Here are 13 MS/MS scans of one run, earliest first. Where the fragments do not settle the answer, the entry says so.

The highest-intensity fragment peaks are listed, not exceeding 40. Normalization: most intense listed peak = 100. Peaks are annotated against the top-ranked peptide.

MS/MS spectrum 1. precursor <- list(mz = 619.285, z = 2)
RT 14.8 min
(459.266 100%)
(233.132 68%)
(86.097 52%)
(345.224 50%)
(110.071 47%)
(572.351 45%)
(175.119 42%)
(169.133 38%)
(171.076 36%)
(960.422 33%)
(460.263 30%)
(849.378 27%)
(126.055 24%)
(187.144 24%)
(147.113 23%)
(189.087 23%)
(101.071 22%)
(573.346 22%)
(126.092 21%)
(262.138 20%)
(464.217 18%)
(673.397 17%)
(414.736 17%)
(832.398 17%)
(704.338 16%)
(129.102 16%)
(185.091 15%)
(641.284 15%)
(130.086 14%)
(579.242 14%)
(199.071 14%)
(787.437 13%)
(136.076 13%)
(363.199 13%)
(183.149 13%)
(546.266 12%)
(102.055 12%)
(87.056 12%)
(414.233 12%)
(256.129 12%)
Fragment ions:
147.113  y1 +K
262.138  y2 +D
464.217  y4 +AM
579.242  y5 +D
849.378  y8 +GNV
129.102  y1-H2O
130.086  y1-NH3
233.132  a2
86.097  Imm-L/I
87.056  Imm-N
101.071  Imm-Q
Interpretation: M[Oxidation]LQGNVDAMDK, leaning

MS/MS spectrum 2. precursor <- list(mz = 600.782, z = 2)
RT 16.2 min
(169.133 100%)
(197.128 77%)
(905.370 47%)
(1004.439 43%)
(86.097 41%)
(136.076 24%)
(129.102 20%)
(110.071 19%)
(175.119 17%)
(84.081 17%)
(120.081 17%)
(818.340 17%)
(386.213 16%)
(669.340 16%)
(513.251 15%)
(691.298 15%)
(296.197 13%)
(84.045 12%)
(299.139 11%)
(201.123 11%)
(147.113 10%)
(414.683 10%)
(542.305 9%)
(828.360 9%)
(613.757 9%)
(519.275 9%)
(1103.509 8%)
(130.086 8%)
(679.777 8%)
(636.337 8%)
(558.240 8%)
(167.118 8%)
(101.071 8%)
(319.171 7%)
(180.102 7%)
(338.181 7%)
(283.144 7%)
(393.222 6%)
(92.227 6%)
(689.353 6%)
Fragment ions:
175.119  y1 +R
319.171  y3 +GS
513.251  y5 +GH
669.340  y7 +GV
818.340  y8 +C[+45.9877]
905.370  y9 +S
1004.439  y10 +V
1103.509  y11 +V
197.128  b2 +PV
296.197  b3 +V
169.133  a2
110.071  Imm-H
Interpretation: PVVSC[+45.9877]GVGHGSR, fairly confident

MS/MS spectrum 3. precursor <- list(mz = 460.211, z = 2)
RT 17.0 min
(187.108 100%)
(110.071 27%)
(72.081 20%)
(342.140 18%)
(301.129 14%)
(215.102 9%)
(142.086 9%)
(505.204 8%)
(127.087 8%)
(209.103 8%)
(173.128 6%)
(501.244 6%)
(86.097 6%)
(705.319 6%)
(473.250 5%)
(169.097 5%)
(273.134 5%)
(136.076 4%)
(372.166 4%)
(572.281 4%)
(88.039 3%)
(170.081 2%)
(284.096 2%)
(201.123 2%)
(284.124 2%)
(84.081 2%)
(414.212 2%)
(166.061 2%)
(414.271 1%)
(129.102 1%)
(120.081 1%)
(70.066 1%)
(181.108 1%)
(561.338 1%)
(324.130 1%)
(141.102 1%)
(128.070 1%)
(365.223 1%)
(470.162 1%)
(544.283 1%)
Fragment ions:
342.140  y3 +HAD
505.204  y4 +Y
705.319  y6 +SI
215.102  b2 +DV
324.130  y3-H2O
284.124  b3-H2O
88.039  a1
187.108  a2
173.128  int(SI-CO)
181.108  int(HA-CO)
201.123  int(SI)
209.103  int(HA)
273.134  int(YH-CO)
301.129  int(YH)
372.166  int(YHA)
414.212  int(IYH)
501.244  int(SIYH)
72.081  Imm-V
86.097  Imm-L/I
110.071  Imm-H
136.076  Imm-Y
Interpretation: DVSIYHAD, tentative

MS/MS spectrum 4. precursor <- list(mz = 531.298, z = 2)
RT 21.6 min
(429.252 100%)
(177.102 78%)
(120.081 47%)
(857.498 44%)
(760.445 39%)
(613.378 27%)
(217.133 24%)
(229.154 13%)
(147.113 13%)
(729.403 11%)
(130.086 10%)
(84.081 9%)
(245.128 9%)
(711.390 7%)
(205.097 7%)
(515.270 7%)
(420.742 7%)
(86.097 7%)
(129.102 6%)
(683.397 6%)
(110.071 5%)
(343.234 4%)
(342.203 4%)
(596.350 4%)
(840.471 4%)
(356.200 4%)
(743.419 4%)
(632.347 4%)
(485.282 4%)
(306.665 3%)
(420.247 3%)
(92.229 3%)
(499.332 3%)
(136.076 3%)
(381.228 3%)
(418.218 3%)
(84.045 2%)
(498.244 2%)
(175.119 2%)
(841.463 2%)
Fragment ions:
147.113  y1 +K
343.234  y3 +PV
499.332  y4 +R
613.378  y5 +N
760.445  y6 +F
857.498  y7 +P
429.252  y7++
205.097  b2 +GF
129.102  y1-H2O
130.086  y1-NH3
229.154  y2-NH3
596.350  y5-NH3
743.419  y6-NH3
840.471  y7-NH3
420.742  y7-NH3++
177.102  a2
217.133  int(FP-CO)
245.128  int(FP)
418.218  int(FNR)
515.270  int(PFNR)
711.390  int(PFNRPV)
84.081  Imm-K-NH3
120.081  Imm-F
Interpretation: GFPFNRPVK, confident
PTMs: none
Chemical formula: C51H76N14O11
Theoretical neutral mass: 1060.5818 Da
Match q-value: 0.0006

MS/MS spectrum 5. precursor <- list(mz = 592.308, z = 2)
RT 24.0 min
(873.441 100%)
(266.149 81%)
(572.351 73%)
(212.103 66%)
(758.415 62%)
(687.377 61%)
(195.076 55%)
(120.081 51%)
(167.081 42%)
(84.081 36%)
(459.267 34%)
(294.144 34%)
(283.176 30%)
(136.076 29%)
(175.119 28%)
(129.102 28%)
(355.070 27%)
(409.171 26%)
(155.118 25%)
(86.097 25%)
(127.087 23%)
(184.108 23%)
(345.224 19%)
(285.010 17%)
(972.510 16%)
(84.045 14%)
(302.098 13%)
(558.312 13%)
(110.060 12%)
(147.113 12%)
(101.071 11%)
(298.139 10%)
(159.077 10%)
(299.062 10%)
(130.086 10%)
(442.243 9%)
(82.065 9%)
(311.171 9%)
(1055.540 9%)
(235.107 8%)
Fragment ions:
175.119  y1 +R
345.224  y3 +GL
459.267  y4 +N
572.351  y5 +I
687.377  y6 +D
758.415  y7 +A
873.441  y8 +D
972.510  y9 +V
212.103  b2 +[Delta:H(2)C(2)]-QG
311.171  b3 +V
442.243  y4-NH3
195.076  b2-NH3
294.144  b3-NH3
409.171  b4-NH3
127.087  a1
184.108  a2
283.176  a3
302.098  int(DAD)
84.045  Imm-Q-NH3
86.097  Imm-L/I
101.071  Imm-Q
Interpretation: [Delta:H(2)C(2)]-QGVDADINGLR, doubtful

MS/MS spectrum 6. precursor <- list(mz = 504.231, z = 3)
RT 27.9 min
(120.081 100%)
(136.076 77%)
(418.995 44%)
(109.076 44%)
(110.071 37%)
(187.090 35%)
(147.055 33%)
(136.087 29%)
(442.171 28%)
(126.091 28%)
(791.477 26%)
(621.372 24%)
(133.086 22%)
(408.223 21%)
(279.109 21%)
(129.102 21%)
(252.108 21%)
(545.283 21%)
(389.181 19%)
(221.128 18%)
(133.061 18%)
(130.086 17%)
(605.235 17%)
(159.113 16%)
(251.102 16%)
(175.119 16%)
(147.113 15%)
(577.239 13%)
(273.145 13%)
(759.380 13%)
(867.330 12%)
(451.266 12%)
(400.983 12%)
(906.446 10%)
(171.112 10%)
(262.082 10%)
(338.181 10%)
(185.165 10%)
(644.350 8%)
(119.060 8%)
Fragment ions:
147.113  y1 +K
408.223  y3 +NF
545.283  y4 +H
273.145  y4++
644.350  y5 +V
759.380  y6 +D
906.446  y7 +F
279.109  b2 +[Delta:H(2)C(2)]-HD
442.171  b3 +Y
605.235  b4 +Y
867.330  b6 +FD
129.102  y1-H2O
130.086  y1-NH3
136.087  a1
577.239  a4
252.108  int(HN)
110.071  Imm-H
120.081  Imm-F
136.076  Imm-Y
Interpretation: [Delta:H(2)C(2)]-HDYYFDVHNFK, leaning

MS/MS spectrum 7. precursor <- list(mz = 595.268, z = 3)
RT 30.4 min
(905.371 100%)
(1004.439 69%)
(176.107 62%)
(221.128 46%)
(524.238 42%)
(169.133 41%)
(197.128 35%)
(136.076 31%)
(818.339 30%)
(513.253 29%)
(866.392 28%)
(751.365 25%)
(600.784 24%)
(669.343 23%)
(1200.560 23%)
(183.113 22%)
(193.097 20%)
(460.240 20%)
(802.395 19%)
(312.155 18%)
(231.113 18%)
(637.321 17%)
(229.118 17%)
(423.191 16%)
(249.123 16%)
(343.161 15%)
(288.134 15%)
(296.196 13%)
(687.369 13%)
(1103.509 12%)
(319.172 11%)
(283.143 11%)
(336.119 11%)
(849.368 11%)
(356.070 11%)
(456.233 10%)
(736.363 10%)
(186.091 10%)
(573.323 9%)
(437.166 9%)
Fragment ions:
319.172  y3 +GSR
456.233  y4 +H
513.253  y5 +G
669.343  y7 +GV
818.339  y8 +C[+45.9877]
905.371  y9 +S
1004.439  y10 +V
1103.509  y11 +V
1200.560  y12 +P
600.784  y12++
249.123  b2 +FT
231.113  b2-H2O
288.134  b3-H2O
221.128  a2
169.133  int(PV-CO)
197.128  int(PV)
296.196  int(PVV)
312.155  int(DPV)
336.119  int(GYD)
437.166  int(TGYD)
136.076  Imm-Y
Interpretation: FTGYDPVVSC[+45.9877]GVGHGSR, fairly confident

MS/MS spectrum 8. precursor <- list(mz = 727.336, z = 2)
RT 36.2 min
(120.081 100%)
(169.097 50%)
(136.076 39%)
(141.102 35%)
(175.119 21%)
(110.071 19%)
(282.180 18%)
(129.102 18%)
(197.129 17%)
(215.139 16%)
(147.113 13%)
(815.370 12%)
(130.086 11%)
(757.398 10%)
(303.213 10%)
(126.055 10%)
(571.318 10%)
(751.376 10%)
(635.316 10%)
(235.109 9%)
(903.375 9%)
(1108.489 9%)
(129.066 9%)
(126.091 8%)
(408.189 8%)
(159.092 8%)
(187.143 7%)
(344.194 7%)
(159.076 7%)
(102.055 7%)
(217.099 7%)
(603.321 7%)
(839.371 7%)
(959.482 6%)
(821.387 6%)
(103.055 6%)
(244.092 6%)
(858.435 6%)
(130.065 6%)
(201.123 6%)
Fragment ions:
147.113  y1 +K
408.189  y3 +NM[+15.9949]
635.316  y6 +GGI
821.387  y7 +W
169.097  b2 +PA
282.180  b3 +L
129.102  y1-H2O
130.086  y1-NH3
344.194  y3-CH4SO
571.318  y6-CH4SO
757.398  y7-CH4SO
1108.489  y10-CH4SO
141.102  a2
159.092  Imm-W
Interpretation: PALC[+45.9877]TTWGGINM[+15.9949]K, fairly confident

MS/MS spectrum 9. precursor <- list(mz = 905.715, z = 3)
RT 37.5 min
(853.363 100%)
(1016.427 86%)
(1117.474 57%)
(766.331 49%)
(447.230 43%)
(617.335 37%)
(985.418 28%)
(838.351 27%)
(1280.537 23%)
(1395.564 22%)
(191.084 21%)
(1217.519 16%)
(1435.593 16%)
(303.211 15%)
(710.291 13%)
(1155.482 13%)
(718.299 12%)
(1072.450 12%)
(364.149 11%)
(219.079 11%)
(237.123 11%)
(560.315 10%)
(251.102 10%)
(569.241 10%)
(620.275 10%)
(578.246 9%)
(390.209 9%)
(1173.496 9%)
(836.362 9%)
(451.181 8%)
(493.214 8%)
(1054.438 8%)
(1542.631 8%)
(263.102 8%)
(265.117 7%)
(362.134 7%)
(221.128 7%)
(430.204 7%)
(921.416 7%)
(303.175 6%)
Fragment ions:
303.175  y3 +GAR
390.209  y4 +S
447.230  y5 +G
560.315  y6 +I
617.335  y7 +G
766.331  y8 +C[+45.9877]
853.363  y9 +S
1016.427  y10 +Y
1117.474  y11 +T
1280.537  y12 +Y
1395.564  y13 +D
1542.631  y14 +F
219.079  b2 +M[+15.9949]A
710.291  b6
838.351  b7 +Q
985.418  b8 +F
493.214  b8++
1072.450  b9 +S
1173.496  b10 +T
1435.593  b12 +FD
718.299  b12++
430.204  y5-NH3
921.416  b8-CH4SO
1054.438  b9-H2O
1155.482  b10-H2O
578.246  b10-H2O++
191.084  a2
237.123  int(YT-CO)
251.102  int(YS)
263.102  int(FD)
265.117  int(YT)
364.149  int(TFD)
451.181  int(STFD)
620.275  int(PQHEQ)
Interpretation: M[+15.9949]APQHEQFSTFDYTYSC[+45.9877]GIGSGAR, fairly confident

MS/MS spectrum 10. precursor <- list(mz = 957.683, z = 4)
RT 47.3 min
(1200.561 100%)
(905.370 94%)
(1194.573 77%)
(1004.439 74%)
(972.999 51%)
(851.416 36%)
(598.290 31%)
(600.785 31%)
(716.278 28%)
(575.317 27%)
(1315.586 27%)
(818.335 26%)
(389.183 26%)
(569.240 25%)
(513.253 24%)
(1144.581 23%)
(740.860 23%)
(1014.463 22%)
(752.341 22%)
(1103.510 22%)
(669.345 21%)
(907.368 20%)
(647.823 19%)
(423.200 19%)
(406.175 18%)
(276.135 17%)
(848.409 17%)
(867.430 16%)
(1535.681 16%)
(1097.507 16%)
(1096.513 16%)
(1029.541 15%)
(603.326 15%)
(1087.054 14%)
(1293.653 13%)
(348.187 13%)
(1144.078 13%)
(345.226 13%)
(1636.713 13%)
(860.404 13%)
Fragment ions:
513.253  y5
669.345  y7 +GV
818.335  y8 +C[+45.9877]
905.370  y9 +S
1004.439  y10 +V
1103.510  y11 +V
1200.561  y12 +P
600.785  y12++
1315.586  y13 +D
1535.681  y15 +GY
1636.713  y16 +T
276.135  b2 +QF
423.200  b3 +F
1096.513  b17++
406.175  b3-NH3
569.240  b4-NH3
716.278  b5-NH3
1014.463  b16-NH3++
752.341  int(PYHQPE)
Interpretation: QFFYM[+15.9949]VYPYHQPEVAQFTGYDPVVSC[+45.9877]GVGHGSR, fairly confident

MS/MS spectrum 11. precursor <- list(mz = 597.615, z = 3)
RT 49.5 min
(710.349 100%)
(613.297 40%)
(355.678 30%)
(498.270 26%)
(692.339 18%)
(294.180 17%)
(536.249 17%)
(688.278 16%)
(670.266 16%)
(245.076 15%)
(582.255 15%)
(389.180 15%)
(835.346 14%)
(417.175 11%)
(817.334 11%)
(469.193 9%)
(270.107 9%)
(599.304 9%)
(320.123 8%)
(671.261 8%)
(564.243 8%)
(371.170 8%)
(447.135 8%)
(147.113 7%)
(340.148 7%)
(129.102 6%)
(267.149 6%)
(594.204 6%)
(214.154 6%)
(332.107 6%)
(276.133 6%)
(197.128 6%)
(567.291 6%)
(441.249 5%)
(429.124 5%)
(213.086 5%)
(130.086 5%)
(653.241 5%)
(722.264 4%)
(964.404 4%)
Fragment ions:
147.113  y1 +K
294.180  y2 +F
441.249  y3 +F
498.270  y4 +G
613.297  y5 +N[Deamidated]
710.349  y6 +P
355.678  y6++
688.278  b6
835.346  b7 +F
129.102  y1-H2O
130.086  y1-NH3
340.148  b3-NH3
469.193  b4-NH3
670.266  b6-H2O
817.334  b7-H2O
964.404  b8-H2O
214.154  a2
197.128  int(VP)
213.086  int(PN[Deamidated])
245.076  int(DE)
270.107  int(PN[Deamidated]G)
320.123  int(N[Deamidated]GF)
332.107  int(DES)
417.175  int(PN[Deamidated]GF)
447.135  int(DESD)
564.243  int(PN[Deamidated]GFF)
Interpretation: QIDESDFFVPN[Deamidated]GFFK, confident
PTMs: deamidation on N11
Chemical formula: C85H115N17O26
Theoretical neutral mass: 1789.8199 Da
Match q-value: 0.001

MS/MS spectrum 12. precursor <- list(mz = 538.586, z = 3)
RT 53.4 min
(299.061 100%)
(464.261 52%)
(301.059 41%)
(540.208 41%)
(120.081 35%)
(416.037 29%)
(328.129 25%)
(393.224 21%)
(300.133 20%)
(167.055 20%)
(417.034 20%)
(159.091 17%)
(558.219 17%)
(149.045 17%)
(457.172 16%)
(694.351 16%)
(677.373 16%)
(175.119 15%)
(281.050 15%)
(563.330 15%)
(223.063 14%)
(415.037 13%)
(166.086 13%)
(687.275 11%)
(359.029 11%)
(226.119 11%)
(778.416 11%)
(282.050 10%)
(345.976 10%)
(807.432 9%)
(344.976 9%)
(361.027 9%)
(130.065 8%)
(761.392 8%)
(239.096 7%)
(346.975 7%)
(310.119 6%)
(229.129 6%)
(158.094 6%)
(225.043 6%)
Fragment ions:
175.119  y1 +R
393.224  y3 +FA
464.261  y4 +A
563.330  y5 +V
677.373  y6 +N
778.416  y7 +T
328.129  b2 +[Delta:H(2)C(2)]-DW
457.172  b3 +E
558.219  b4 +T
158.094  y1-NH3
229.129  y2-NH3
761.392  y7-NH3
310.119  b2-H2O
540.208  b4-H2O
687.275  b5-H2O
300.133  a2
120.081  Imm-F
159.091  Imm-W
Interpretation: [Delta:H(2)C(2)]-DWETFMTNVAFAR, fairly confident
PTMs: an acetaldehyde adduct on the N-terminus
Theoretical neutral mass: 1612.7344 Da
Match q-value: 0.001

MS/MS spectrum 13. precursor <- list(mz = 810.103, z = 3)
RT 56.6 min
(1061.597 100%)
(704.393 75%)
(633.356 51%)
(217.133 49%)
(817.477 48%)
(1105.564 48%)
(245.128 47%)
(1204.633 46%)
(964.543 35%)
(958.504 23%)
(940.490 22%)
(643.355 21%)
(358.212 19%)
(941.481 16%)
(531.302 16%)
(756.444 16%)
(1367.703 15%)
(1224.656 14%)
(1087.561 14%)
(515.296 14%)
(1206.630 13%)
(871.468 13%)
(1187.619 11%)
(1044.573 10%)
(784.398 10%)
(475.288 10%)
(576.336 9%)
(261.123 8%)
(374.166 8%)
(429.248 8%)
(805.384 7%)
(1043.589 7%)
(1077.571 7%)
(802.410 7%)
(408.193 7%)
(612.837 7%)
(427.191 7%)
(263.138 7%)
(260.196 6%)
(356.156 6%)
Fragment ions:
260.196  y2 +IK
475.288  y4 +NT
576.336  y5 +T
633.356  y6 +G
704.393  y7 +A
817.477  y8 +I
964.543  y9 +F
1061.597  y10 +P
531.302  y10++
1224.656  y11 +Y
612.837  y11++
515.296  b4
643.355  b5 +Q
756.444  b6 +I
871.468  b7 +D
958.504  b8 +S
1105.564  b9 +F
1204.633  b10 +V
1367.703  b11 +Y
1043.589  y10-H2O
1044.573  y10-NH3
940.490  b8-H2O
941.481  b8-NH3
1087.561  b9-H2O
1187.619  b10-NH3
1077.571  a9
217.133  int(PF-CO)
245.128  int(PF)
261.123  int(YP)
263.138  int(VY)
358.212  int(PFI)
374.166  int(GTNT)
408.193  int(YPF)
429.248  int(PFIA)
Interpretation: [Delta:H(2)C(2)]-KNFVQIDSFVYPFIAGTNTIK, leaning

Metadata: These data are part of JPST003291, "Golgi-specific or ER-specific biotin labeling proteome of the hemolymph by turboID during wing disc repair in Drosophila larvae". Species: Drosophila melanogaster. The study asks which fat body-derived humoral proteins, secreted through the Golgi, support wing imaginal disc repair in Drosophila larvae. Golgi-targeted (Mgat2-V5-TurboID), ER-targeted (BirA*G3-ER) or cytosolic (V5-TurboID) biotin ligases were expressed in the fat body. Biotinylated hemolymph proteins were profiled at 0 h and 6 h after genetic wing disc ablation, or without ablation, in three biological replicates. The sample: material: larval hemolymph; genotype: fat body Mgat2-V5-TurboID (Golgi-targeted); treatment: wing disc ablation. The digesting enzyme was trypsin. Run on Q Exactive, fragmented with HCD.